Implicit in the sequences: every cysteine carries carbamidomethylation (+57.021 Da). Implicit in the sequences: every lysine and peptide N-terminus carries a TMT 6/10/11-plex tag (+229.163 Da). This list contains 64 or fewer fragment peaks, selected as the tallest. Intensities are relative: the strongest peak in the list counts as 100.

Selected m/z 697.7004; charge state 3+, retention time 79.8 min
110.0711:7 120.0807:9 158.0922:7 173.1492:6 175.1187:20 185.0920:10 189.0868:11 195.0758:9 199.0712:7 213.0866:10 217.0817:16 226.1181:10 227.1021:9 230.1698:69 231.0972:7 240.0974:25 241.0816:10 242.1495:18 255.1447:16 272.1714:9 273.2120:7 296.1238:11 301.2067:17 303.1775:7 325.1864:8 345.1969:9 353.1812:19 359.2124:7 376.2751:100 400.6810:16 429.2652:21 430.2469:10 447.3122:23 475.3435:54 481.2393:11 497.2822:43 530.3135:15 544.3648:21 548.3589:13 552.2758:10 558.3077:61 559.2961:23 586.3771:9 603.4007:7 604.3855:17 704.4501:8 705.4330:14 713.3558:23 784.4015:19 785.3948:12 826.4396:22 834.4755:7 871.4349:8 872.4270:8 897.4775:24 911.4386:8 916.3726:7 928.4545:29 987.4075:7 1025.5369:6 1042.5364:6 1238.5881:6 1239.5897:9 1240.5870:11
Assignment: AQEPESGLSEETQ(deam)VK (95%)
Modified residues: deamidation on Q13
Elemental formula: C83[13C]8H149N19[15N]2O34
Theoretical neutral mass: 2090.0785 Da
Precursor mass error: +0.4 ppm
Matched intensity: 43%
From protein: DNA-dependent protein kinase catalytic subunit (PRKDC, P78527)
Protein positions: 4091-4105
Order not fixed by the main ion series: P4-E5, L8-E10
Peak identities:
y1	376.2751
whole tag	230.1698
b3	558.3077
y2	475.3435
b7	928.4545
b2	429.2652
b5	784.4015
b1	301.2067
y3	604.3855
a3	530.3135
y4	705.4330
b10-NH3	1240.5870
y3-H2O	586.3771
b6	871.4349
y5	834.4755
a1	273.2120

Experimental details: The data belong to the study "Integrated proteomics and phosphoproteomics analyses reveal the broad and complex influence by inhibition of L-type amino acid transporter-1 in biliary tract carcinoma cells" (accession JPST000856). The sample was obtained from Homo sapiens. Recorded for this sample: strain: HuCCT1; material: biliary tract cancer cells; extract: whole proteome. Proteolysis: trypsin. Measurements were performed with Q Exactive as the instrument.